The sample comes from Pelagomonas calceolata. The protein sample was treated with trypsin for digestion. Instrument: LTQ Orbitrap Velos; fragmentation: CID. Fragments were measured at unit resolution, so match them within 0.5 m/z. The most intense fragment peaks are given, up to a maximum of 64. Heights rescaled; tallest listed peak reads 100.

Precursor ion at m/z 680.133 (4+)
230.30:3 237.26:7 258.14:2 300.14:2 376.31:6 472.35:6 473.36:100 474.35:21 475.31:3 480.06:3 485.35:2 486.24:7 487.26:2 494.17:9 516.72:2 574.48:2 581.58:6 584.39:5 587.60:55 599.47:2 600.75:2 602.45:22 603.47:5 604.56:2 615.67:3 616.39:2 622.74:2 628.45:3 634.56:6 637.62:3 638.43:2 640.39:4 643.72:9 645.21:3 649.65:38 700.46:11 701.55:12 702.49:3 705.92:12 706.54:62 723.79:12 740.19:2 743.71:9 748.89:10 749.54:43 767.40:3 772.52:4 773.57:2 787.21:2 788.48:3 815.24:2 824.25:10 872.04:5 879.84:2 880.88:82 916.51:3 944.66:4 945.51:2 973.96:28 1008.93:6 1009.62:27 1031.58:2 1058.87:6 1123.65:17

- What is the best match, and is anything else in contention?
  (tmt)-LGSSVDQDGK(tmt)SNIWAVEPK(tmt) (confidence 99%)

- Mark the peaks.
  y(2): 473.36
b(13)++: 880.88
b(14)++: 973.96
y(3): 602.45
y(2) M+1: 474.35
y(4): 701.55
b(10)++: 723.79
b(12)++: 824.25
b(16)++: 1058.87
y(1): 376.31
y(3) M+1: 603.47
y(5): 772.52
b(6): 788.48
y(4) M+1: 702.49
b(7): 916.51
y(5) M+1: 773.57
b(4): 574.48
b(8): 1031.58